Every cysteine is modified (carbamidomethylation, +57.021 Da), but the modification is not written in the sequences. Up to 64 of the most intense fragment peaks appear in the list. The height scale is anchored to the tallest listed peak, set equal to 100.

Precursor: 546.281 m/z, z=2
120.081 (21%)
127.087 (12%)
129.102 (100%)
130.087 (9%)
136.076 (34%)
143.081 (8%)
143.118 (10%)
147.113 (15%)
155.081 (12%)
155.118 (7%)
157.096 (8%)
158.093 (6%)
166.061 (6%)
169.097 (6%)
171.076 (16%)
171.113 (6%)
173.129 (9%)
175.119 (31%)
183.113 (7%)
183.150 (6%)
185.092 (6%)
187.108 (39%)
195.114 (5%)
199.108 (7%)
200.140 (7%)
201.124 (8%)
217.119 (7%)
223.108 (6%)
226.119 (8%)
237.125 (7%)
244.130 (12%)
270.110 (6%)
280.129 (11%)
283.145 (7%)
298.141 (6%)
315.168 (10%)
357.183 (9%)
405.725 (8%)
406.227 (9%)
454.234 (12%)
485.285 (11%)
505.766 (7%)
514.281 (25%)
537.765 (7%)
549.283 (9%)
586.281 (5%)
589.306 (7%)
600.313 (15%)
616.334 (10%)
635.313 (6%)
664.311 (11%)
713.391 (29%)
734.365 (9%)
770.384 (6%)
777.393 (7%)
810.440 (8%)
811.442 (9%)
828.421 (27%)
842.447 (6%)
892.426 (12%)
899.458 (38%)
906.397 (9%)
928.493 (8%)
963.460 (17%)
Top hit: KADIDLNM(ox)R
Estimated confidence: 0.99
PTMs: oxidation on M8 | Share of listed intensity explained: 30%
Identified fragments:
| m/z | ion |
|---|---|
| 158.093 | y1-NH3 |
| 175.119 | y1 |
| 183.113 | b2-NH3 |
| 200.140 | b2 |
| 298.141 | b3-NH3 |
| 315.168 | b3 |
| 485.285 | y4-CH4SO |
| 514.281 | precursor-CH4SO^2+ |
| 537.765 | precursor-NH3^2+ |
| 549.283 | y4 |
| 600.313 | y5-CH4SO |
| 664.311 | y5 |
| 777.393 | y6 |
| 828.421 | y7-CH4SO |
| 892.426 | y7 |
| 899.458 | y8-CH4SO |
| 963.460 | y8 |

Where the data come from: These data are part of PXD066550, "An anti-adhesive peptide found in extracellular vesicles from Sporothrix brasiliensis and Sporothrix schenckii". The sample derives from Sporothrix sp. The digest was prepared with trypsin. Fragmentation by HCD; spectra measured on Orbitrap Exploris 480.